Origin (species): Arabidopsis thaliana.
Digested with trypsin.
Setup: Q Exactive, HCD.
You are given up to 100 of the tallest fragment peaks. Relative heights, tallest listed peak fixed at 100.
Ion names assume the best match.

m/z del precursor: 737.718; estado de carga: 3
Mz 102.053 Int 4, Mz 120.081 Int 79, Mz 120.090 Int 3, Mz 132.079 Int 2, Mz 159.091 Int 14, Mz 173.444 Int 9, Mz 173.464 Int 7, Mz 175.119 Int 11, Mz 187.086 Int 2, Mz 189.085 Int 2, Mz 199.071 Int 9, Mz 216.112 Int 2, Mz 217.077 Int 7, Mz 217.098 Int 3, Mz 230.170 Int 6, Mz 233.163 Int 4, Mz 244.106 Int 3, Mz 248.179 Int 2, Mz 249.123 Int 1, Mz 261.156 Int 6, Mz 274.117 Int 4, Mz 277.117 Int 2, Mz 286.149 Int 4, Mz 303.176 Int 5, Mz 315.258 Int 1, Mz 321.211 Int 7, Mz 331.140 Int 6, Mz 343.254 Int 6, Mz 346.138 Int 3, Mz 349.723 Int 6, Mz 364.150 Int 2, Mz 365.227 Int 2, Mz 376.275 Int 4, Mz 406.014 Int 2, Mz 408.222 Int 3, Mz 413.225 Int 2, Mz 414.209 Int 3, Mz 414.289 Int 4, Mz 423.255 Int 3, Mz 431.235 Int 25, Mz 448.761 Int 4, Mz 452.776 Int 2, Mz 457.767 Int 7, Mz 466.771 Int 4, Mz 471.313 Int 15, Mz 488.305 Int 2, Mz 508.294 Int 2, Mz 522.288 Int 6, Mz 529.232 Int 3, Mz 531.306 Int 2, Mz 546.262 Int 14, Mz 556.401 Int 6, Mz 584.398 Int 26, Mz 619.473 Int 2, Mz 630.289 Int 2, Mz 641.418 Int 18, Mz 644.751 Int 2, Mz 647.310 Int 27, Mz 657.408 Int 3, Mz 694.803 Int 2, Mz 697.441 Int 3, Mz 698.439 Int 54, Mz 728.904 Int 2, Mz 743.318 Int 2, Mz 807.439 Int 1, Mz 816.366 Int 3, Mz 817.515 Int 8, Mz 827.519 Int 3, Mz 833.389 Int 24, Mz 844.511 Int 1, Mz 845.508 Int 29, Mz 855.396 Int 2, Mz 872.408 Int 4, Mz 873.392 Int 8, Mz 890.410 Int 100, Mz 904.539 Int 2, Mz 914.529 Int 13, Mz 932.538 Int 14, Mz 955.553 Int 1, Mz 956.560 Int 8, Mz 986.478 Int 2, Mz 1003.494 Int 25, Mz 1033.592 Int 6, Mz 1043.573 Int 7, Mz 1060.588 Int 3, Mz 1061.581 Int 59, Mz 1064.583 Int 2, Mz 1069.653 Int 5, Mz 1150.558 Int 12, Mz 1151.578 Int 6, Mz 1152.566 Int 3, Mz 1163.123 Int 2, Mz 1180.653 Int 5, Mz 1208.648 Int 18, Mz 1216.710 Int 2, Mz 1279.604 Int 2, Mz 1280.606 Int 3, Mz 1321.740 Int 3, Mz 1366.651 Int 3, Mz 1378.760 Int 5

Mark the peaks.
m/z 175.119: y1
m/z 303.176: y2
m/z 431.235: y3
m/z 546.262: y4
m/z 647.310: y5
m/z 833.389: y6
m/z 890.410: y7
m/z 1003.494: y8
m/z 1150.558: y9
m/z 1279.604: y10
m/z 343.254: b1
m/z 414.289: b2
m/z 471.313: b3
m/z 584.398: b4
m/z 641.418: b5
m/z 698.439: b6
m/z 845.508: b7
m/z 932.538: b8
m/z 1061.581: b9
m/z 1208.648: b10
m/z 1321.740: b11
m/z 1378.760: b12
m/z 286.149: y2-NH3
m/z 413.225: y3-H2O
m/z 414.209: y3-NH3
m/z 529.232: y4-NH3
m/z 630.289: y5-NH3
m/z 816.366: y6-NH3
m/z 872.408: y7-H2O
m/z 873.392: y7-NH3
m/z 914.529: b8-H2O
m/z 1043.573: b9-H2O
m/z 315.258: a1
m/z 556.401: a4
m/z 817.515: a7
m/z 904.539: a8
m/z 1033.592: a9
m/z 1180.653: a10
m/z 216.112: internal GW-CO
m/z 244.106: internal GW
m/z 249.123: internal EF-CO
m/z 277.117: internal EF
m/z 346.138: internal FSE-H2O
m/z 364.150: internal FSE
m/z 102.053: Imm-E
m/z 120.081: Imm-F
m/z 159.091: Imm-W
m/z 230.170: tag ion
m/z 1280.606: y10 iso1

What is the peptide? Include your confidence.
(tmt)-LAGIGGFSEFLGWTDQQR [99%]

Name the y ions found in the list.
y1, y2, y3, y4, y5, y6, y7, y8, y9 and y10.